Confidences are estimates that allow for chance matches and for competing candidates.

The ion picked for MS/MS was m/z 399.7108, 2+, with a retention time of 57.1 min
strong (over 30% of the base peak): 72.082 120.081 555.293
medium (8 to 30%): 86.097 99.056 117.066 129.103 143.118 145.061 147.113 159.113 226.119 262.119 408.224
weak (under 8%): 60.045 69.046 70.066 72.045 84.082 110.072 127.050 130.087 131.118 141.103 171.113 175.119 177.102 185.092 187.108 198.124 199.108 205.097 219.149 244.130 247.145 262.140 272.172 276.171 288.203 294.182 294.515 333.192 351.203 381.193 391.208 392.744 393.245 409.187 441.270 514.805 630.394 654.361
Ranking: {"GSVFGGFK": "confident"}
Mods: none
Error: -0.2 ppm
Share of listed intensity explained: 78%
Identified fragments:
- S immonium, 60.045
- V immonium, 72.082
- K-NH3 immonium, 84.082
- a2, 117.066
- F immonium, 120.081
- b2-H2O, 127.050
- y1-H2O, 129.103
- y1-NH3, 130.087
- b2, 145.061
- y1, 147.113
- int SV-CO, 159.113
- int FG-CO, 177.102
- int SV, 187.108
- int FG, 205.097
- int VF-CO, 219.149
- b3-H2O, 226.119
- b3, 244.130
- int VF, 247.145
- int FGG, 262.119
- y2-H2O, 276.171
- y2, 294.182
- y3-H2O, 333.192
- y3, 351.203
- y4, 408.224
- int FGGF, 409.187
- y5, 555.293
- y6, 654.361

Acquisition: The sample under study is from Dicentrarchus labrax. Sample details: material: liver; time: 85 days of feeding. The protease here was trypsin. Source instrument: Q Exactive.